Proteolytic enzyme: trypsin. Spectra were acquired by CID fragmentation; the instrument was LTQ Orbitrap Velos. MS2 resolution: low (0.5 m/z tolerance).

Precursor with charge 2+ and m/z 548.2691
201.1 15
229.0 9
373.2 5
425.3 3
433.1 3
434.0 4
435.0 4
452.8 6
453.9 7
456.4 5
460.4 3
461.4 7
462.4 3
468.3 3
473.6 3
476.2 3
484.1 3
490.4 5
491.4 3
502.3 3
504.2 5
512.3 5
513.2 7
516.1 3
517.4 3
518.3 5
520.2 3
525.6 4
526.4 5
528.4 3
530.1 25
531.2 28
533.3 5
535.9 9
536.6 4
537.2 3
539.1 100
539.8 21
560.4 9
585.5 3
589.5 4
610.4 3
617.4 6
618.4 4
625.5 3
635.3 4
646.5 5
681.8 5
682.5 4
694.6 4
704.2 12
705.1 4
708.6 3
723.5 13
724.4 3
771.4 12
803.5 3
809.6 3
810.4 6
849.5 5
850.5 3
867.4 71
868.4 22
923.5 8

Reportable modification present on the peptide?
No modification to report.

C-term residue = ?
It is lysine (K).

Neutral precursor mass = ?
With 1.00728 as the proton mass, (m/z − 1.00728) × 2 = 1094.524 Da.

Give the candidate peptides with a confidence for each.
* DIGSYVNEAK	very high

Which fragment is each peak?
201.1,a2 or y2-NH3
229.0,b2
373.2,b4
461.4,y4
462.4,y4 iso1
518.3,b5-H2O
539.1,precursor-H2O 2+
560.4,y5
617.4,b6-H2O
635.3,b6
723.5,y6
724.4,y6 iso1
810.4,y7
867.4,y8
868.4,y8 iso1

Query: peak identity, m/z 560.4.
The ion observed at m/z 560.4 is y5. It represents the last 5 residues (VNEAK), charge 1+.